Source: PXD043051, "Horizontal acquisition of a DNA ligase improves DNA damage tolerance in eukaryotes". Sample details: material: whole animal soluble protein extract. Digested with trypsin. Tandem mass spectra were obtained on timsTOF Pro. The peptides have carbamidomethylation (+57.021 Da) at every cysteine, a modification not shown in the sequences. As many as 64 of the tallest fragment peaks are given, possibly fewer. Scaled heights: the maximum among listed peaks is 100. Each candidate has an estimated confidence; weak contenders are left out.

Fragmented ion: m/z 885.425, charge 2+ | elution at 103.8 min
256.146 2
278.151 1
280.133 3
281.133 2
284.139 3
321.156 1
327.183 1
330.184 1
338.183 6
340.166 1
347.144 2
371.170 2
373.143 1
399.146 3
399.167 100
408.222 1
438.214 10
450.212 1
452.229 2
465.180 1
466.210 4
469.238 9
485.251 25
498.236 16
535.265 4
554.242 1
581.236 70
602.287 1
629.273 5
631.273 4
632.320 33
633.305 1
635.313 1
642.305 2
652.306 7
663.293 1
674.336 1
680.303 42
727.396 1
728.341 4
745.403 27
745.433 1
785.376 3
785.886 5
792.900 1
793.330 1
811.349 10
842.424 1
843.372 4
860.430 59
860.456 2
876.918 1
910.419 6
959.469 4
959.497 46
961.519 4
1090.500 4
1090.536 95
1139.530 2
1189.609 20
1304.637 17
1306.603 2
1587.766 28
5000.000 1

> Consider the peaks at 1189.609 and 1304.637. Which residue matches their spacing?
Observed 115.028, residue mass 115.027, matched to aspartate (D).

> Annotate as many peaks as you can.
338.18 -> y2 | 485.25 -> y3 | 632.32 -> y4 | 745.40 -> y5 | 860.43 -> y6 | 959.50 -> y7 | 1090.54 -> y8 | 1189.61 -> y9 | 1304.64 -> y10 | 1587.77 -> y12 | 280.13 -> b3 | 466.21 -> b4 | 581.24 -> b5 | 680.30 -> b6 | 811.35 -> b7 | 910.42 -> b8 | 321.16 -> y2-NH3 | 842.42 -> y6-H2O | 785.38 -> y12-H2O++ | 793.33 -> b7-H2O | 438.21 -> a4 | 652.31 -> a6 | 876.92 -> prec-NH3++ | 256.15 -> int(PW-CO) | 284.14 -> int(PW) | 330.18 -> int(VMV) | 399.17 -> int(PWD) | 498.24 -> int(PWDV) | 629.27 -> int(PWDVM) | 728.34 -> int(PWDVMV)

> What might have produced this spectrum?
{"[Gln->pyro-Glu]-QAPWDVMVDLFFYR": 0.99}

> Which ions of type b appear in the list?
b3, b4, b5, b6, b7 and b8.

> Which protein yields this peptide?
Small ribosomal subunit protein uS2 (XAT740_LOCUS50100, A0A816C7Y8, Adineta ricciae), residues 542 to 555 (other genes whose proteins hold it: 6).

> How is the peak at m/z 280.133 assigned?
m/z 280.133 is identified as b3, representing the first 3 residues (QAP), charge 1+.

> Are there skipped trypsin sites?
No, none.